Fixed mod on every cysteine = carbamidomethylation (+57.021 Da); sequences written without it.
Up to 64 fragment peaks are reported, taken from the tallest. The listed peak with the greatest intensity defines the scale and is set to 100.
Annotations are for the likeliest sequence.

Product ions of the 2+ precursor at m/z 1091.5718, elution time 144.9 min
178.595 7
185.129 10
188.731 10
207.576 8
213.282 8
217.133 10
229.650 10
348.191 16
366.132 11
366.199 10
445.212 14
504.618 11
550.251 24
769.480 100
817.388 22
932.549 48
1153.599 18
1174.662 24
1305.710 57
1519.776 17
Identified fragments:
- y_7, 769.480
- y_8 +Y, 932.549
- y_10 +EL, 1174.662
- y_11 +M, 1305.710
- b_2 +AL, 185.129
- b_3 +Y, 348.191
- b_5 +SD, 550.251
Candidate peptides: {"ALYSDIDVMELYPALLVEK": "90%"}
Elemental formula: C101H160N20O31S; Mass error: +0.5 ppm; Backbone bonds with an ion: 7 of 18; Source protein: Prostaglandin G/H synthase 2 (Ptgs2, Q05769); Location: 479-497; Neutral mass: 2181.129 Da; Residues whose order the peaks leave open: A1-L2, S4-D5, I6-V8, E10-L11, P13-K19

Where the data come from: The analysed material came from Mus musculus. Ten commonly used mouse syngeneic tumor models were characterised by proteomics, alongside genomics and transcriptomics, to compare them with human tumors for immuno-oncology model selection. Cells grown in vitro and tumors grown in immunocompetent strain-matched mice were split into membrane-enriched and soluble fractions. These runs are membrane fractions, one per model. Conditions of this sample: strain: EMT6; tumor type: breast cancer; extract: membrane-enriched fraction. Digested with trypsin. MS/MS on Q Exactive, fragmentation by HCD.